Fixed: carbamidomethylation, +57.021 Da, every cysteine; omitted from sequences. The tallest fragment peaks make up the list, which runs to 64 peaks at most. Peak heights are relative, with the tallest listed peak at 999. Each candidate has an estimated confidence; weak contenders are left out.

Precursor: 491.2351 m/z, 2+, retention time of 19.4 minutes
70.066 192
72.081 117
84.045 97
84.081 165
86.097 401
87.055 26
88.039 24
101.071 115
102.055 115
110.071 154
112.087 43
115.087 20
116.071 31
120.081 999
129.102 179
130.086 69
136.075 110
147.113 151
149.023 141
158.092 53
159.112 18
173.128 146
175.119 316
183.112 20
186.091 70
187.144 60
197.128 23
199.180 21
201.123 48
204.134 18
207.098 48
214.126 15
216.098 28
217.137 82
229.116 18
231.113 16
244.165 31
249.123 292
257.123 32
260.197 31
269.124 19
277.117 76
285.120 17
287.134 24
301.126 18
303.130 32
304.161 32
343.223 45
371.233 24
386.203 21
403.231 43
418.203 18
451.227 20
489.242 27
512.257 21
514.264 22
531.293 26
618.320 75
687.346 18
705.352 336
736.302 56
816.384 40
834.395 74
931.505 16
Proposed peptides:
1) FESSQVER (confidence 99%)
Modifications: none
Elemental formula: C41H64N12O16
Calculated mass: 980.4563 Da
Error: -0.7 ppm
Matched intensity: 55%
Cleavages seen: 7 of 7
Organism: Schistosoma mansoni
Measured neutral mass: 980.456 Da
Stretches of unproven order: none
Ions assigned: 120.081 imm F; 705.352 y6; 175.119 y1; 249.123 a2; 72.081 imm V; 102.055 imm E; 101.071 imm Q; 84.045 imm E-H2O; 277.117 b2; 618.320 y5; 834.395 y7; 158.092 y1-NH3; 201.123 int(VE-CO); 112.087 imm R-NH3; 403.231 y3; 816.384 y7-H2O; 304.161 y2; 303.130 int(SSQ); 216.098 int(SQ); 531.293 y4; 287.134 y2-NH3; 514.264 y4-NH3; 386.203 y3-NH3; 229.116 int(VE); 687.346 y6-H2O; 285.120 int(SSQ-H2O)

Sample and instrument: The biological material was derived from Schistosoma mansoni. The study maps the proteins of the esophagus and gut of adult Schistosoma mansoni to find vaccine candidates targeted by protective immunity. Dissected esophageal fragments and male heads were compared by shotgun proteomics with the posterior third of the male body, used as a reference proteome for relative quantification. Sample details: material: male head; time: adult, 45 days after mouse infection; sex: male. Digestion protease: trypsin.